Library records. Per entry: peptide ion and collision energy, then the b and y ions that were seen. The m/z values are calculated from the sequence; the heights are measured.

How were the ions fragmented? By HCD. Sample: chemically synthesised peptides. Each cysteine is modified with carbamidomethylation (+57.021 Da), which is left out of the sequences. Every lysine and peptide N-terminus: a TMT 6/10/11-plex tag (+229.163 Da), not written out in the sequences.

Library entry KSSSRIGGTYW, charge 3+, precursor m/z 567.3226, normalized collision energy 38
[205.097:999] [y1]
[294.218:180] [b1²⁺]
[337.734:90] [b2²⁺]
[368.160:410] [y2]
[381.250:100] [b3²⁺]
[424.766:100] [b4²⁺]
[502.816:150] [b5²⁺]
[587.428:50] [b1]
[587.869:80] [b7²⁺]
[616.380:170] [b8²⁺]
[666.904:579] [b9²⁺]
[748.435:320] [b10²⁺]
[852.436:30] [y7]
[939.468:40] [y8]
[1026.500:40] [y9]
[1113.532:140] [y10]

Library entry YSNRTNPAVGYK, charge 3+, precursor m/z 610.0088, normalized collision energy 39
[375.708:140] [b4²⁺]
[376.276:370] [y1]
[393.234:140] [b1]
[426.232:40] [b5²⁺]
[432.263:70] [y6²⁺]
[480.266:80] [b2]
[483.254:230] [b6²⁺]
[531.780:110] [b7²⁺]
[539.339:210] [y2]
[567.299:370] [b8²⁺]
[594.308:90] [b3]
[596.361:999] [y3]
[616.833:180] [b9²⁺]
[617.859:30] [y9²⁺]
[645.344:150] [b10²⁺]
[674.880:20] [y10²⁺]
[695.429:500] [y4]
[718.396:150] [y11²⁺]
[726.875:80] [b11²⁺]
[766.466:130] [y5]
[851.457:60] [b5]
[863.519:280] [y6]
[965.500:70] [b6]
[977.562:30] [y7]
[1078.609:50] [y8]
[1133.590:20] [b8]
[1232.658:30] [b9]

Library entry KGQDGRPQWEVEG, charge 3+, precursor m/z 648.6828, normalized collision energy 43
[205.082:87] [y2]
[294.218:152] [b1²⁺]
[304.150:43] [y3]
[322.728:65] [b2²⁺]
[386.758:152] [b3²⁺]
[444.271:999] [b4²⁺]
[472.782:163] [b5²⁺]
[550.832:119] [b6²⁺]
[587.428:98] [b1]
[599.359:250] [b7²⁺]
[644.450:22] [b2]
[663.388:98] [b8²⁺]
[756.428:65] [b9²⁺]
[820.949:163] [b10²⁺]
[887.535:185] [b4]
[944.557:43] [b5]
[1000.485:22] [y8]
[1057.506:250] [y9]
[1172.533:22] [y10]
[1357.613:43] [y12]

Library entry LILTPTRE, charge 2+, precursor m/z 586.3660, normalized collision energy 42
[148.060:40] [y1]
[304.162:100] [y2]
[343.254:999] [b1]
[405.209:30] [y3]
[456.338:829] [b2]
[502.262:250] [y4]
[512.839:110] [b7²⁺]
[569.422:769] [b3]
[603.310:150] [y5]
[670.470:649] [b4]
[716.394:240] [y6]
[829.478:330] [y7]
[868.570:60] [b6]

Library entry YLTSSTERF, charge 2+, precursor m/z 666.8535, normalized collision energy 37
[166.086:779] [y1]
[322.187:589] [y2]
[393.234:999] [b1]
[506.318:500] [b2]
[552.278:210] [y4]
[584.314:929] [b8²⁺]
[607.365:539] [b3]
[694.397:619] [b4]
[726.342:440] [y6]
[781.429:629] [b5]
[827.389:649] [y7]
[882.477:490] [b6]
[940.473:809] [y8]
[1011.520:879] [b7]

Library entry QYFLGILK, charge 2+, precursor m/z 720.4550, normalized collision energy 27
[330.236:110] [y4²⁺]
[358.229:959] [b1]
[376.276:739] [y1]
[489.360:609] [y2]
[521.292:639] [b2]
[602.444:130] [y3]
[659.465:999] [y4]
[668.361:549] [b3]
[772.549:490] [y5]
[781.445:659] [b4]
[838.466:250] [b5]
[919.618:350] [y6]
[951.550:350] [b6]
[1064.634:230] [b7]
[1082.681:440] [y7]

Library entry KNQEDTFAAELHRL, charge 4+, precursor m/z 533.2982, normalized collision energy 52
[132.102:20] [y1]
[213.135:70] [y3²⁺]
[269.677:10] [y4²⁺]
[288.203:150] [y2]
[294.218:70] [b1²⁺]
[351.239:170] [b2²⁺]
[415.268:210] [b3²⁺]
[425.262:330] [y3]
[479.790:160] [b4²⁺]
[529.293:30] [y9²⁺]
[537.303:999] [b5²⁺]
[587.428:30] [b1]
[587.827:80] [b6²⁺]
[661.361:20] [b7²⁺]
[667.389:50] [y5]
[701.471:20] [b2]
[738.426:60] [y6]
[809.463:30] [y7]
[1073.599:30] [b5]

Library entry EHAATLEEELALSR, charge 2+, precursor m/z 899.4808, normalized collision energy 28
[175.119:450] [y1]
[262.151:190] [y2]
[359.213:999] [b1]
[496.272:679] [b2]
[555.785:200] [b8²⁺]
[559.356:310] [y5]
[567.309:619] [b3]
[620.306:549] [b9²⁺]
[638.346:559] [b4]
[676.848:380] [b10²⁺]
[688.399:270] [y6]
[712.367:519] [b11²⁺]
[720.378:460] [y13²⁺]
[817.441:370] [y7]
[946.484:260] [y8]
[981.520:330] [b7]
[1059.568:210] [y9]
[1110.563:160] [b8]
[1160.616:420] [y10]
[1231.653:699] [y11]
[1239.605:230] [b9]
[1302.690:589] [y12]
[1423.727:130] [b11]
[1439.749:739] [y13]

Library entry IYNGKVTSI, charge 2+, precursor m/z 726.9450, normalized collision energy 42
[132.102:20] [y1]
[219.134:50] [y2]
[343.254:999] [b1]
[506.318:360] [b2]
[517.824:420] [b5²⁺]
[567.358:150] [b6²⁺]
[617.882:130] [b7²⁺]
[620.361:230] [b3]
[661.398:80] [b8²⁺]
[677.382:160] [b4]
[776.508:60] [y5]
[833.529:150] [y6]
[947.572:150] [y7]
[1034.640:30] [b5]
[1110.636:200] [y8]

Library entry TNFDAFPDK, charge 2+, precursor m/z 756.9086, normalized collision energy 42
[331.218:260] [b1]
[376.276:899] [y1]
[445.261:270] [b2]
[491.303:60] [y2]
[588.355:679] [y3]
[592.329:100] [b3]
[707.356:999] [b4]
[735.424:120] [y4]
[778.393:350] [b5]
[806.461:110] [y5]
[921.488:20] [y6]
[925.462:120] [b6]
[1068.556:10] [y7]
[1137.541:30] [b8]